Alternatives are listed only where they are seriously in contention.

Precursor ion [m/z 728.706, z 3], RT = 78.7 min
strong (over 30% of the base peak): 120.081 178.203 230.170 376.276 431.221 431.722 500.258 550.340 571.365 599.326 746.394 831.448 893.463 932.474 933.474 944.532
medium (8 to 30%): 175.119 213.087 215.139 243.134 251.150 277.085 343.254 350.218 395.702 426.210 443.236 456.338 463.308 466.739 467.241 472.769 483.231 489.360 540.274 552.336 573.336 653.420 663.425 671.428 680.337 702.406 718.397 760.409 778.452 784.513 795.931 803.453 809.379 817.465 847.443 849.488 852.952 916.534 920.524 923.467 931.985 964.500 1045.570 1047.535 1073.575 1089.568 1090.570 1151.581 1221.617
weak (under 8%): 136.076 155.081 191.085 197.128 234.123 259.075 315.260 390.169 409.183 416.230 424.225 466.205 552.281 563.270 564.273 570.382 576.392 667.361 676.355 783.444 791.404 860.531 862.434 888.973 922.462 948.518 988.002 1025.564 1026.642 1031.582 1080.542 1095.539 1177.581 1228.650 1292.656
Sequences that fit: {"[TMT6plex]-LLDMELEM[Oxidation]AFFVGPGNR": 0.99}
Formula: C95[13C]4H155N22[15N]O28S2 | Calculated mass: 2183.0958 Da | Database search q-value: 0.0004 | Protein match: Fumarylacetoacetase (Fah, P35505) | Protein positions: 195-211 | Organism: Mus musculus | Observed mass: 2183.096 Da | Residues whose order the peaks leave open: P14-N16
Labelled peaks:
ion	m/z
b5	831.45
imm. F	120.08
y5	500.26
y7	746.39
y6	599.33
y8	893.46
b3	571.37
b6	944.53
tag ion	230.17
b7	1073.58
b4	702.41
y9	964.50
b1	343.25
y4	443.24
y1	175.12
y5-NH3	483.23
a5	803.45
b2	456.34
y4-NH3	426.21
a6	916.53
y10-CH4SO	1047.54
LEM[Oxidation] internal	390.17
a1	315.26

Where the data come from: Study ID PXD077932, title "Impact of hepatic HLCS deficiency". The material is from Mus musculus. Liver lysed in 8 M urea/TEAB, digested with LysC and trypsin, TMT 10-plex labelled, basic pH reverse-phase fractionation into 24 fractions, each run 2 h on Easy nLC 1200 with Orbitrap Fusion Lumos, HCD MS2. Recorded for this sample: run type: fraction series; material: liver; genotype: Hlcs floxed; time: 24 h fasted; tmt mix: eGFP-injected control and iCre-injected Hlcs liver knockout; fraction: 9. Peptides were generated by digestion with trypsin. Spectra were acquired by HCD fragmentation; the instrument was Orbitrap Fusion Lumos.